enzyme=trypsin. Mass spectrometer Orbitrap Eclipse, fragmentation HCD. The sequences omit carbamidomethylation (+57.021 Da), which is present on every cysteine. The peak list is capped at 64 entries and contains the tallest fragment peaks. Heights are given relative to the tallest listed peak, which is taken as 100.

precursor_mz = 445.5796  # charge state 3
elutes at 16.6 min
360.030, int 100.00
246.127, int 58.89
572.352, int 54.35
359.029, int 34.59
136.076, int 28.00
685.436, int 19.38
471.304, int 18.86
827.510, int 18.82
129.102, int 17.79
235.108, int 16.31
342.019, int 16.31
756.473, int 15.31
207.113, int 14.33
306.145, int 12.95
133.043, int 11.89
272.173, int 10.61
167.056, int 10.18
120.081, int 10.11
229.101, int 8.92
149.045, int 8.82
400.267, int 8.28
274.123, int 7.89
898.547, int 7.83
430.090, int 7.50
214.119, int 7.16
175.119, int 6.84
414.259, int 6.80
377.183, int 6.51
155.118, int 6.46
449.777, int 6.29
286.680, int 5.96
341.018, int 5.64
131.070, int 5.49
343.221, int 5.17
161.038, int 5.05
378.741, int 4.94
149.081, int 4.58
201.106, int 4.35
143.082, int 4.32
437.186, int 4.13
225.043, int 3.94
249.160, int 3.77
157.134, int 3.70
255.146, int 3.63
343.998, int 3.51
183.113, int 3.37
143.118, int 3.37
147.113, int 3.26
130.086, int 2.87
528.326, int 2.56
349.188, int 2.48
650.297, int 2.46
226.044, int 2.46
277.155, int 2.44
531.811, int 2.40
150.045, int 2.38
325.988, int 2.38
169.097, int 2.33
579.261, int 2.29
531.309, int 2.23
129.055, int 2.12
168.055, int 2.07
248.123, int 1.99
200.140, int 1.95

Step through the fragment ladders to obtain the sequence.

A neutral mass of 1333.717 Da follows from the precursor at m/z 445.5796 with charge 3+.

y ions: C-terminus first, starting mass water plus a proton (19.018):
y1 175.119: +156.101 = R
y2 272.173: +97.054 = P
y3 400.267: +128.094 = K
y4 471.304: +71.037 = A
y5 572.352: +101.048 = T
y6 685.436: +113.084 = L/I
y7 756.473: +71.037 = A
y8 827.510: +71.037 = A
y9 898.547: +71.037 = A
Subtract the last y ion from the whole peptide (MH+): 436.18 = a gap of unknown composition

b series read N-terminus first; origin at a proton (1.007):
b2 274.123: +273.116 = a gap consistent with C(+57.02) + L/I, or S + W
b3 437.186: +163.063 = Y
b5 579.261: +142.075 = maybe A + A
b6 650.297: +71.036 = A

These steps get as far as <273.116>YAAALTAKPR, leaving the gaps open. I and L are not distinguished.

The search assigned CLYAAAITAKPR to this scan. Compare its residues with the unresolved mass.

The gap of 273.116 is C[+57.0215]L, calculated 273.115.
Peptide mass: 1333.718 Da (calculated).

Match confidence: 0.99
Matched peaks: a1 at 133.043 | immonium Y at 136.076 | int(AA) at 143.082 | y1 at 175.119 | int(AK) at 200.140 | int(YA-CO) at 207.113 | int(AAA) at 214.119 | int(YA) at 235.108 | a2 at 246.127 | int(LY-CO) at 249.160 | y2-NH3 at 255.146 | y2 at 272.173 | b2 at 274.123 | int(LY) at 277.155 | y5++ at 286.680 | int(YAA) at 306.145 | y6++ at 343.221 | int(YAAA) at 377.183 | y7++ at 378.741 | y3 at 400.267 | y8++ at 414.259 | b3 at 437.186 | y9++ at 449.777 | y4 at 471.304 | y10++ at 531.309 | y10++ M+1 at 531.811 | y5 at 572.352 | b5 at 579.261 | b6 at 650.297 | y6 at 685.436 | y7 at 756.473 | y8 at 827.510 | y9 at 898.547